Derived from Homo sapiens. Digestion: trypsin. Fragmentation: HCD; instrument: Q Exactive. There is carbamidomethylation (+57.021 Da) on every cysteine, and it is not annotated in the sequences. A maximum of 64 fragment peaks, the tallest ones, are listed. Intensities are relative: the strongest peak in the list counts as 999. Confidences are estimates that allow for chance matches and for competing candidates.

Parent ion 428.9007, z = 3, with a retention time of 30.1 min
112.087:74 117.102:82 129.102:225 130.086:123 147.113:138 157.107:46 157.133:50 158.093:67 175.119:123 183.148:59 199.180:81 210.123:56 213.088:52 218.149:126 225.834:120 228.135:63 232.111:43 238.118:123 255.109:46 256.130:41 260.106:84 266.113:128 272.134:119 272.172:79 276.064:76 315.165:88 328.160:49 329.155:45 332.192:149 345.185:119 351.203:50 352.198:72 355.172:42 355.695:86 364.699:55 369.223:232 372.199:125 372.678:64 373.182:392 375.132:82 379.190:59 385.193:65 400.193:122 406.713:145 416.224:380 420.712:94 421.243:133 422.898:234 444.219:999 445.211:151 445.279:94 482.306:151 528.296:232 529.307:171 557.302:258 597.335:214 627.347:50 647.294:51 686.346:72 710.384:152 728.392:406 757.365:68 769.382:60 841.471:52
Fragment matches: 112.087 is imm(R-NH3); 129.102 is y1-H2O; 130.086 is y1-NH3; 147.113 is y1; 213.088 is internal ET(-18.01); 218.149 is y2; 228.135 is internal LN; 255.109 is b2-NH3; 272.134 is b2; 315.165 is y3-NH3; 332.192 is y3; 345.185 is a3; 355.172 is b3-H2O; 355.695 is y7-H2O++; 364.699 is y7++; 373.182 is b3; 385.193 is b7++; 416.224 is a4; 420.712 is b8++; 421.243 is y8++; 422.898 is p-H2O+++; 444.219 is b4; 445.279 is y4; 529.307 is a5; 557.302 is b5; 686.346 is b6; 710.384 is y7-H2O; 728.392 is y7; 769.382 is b7; 841.471 is y8
Proposed peptides:
1. RDTALET(-18.01)ALNAK, probability 85%
Precursor mass error: -2.4 ppm; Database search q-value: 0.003; Organism: Homo sapiens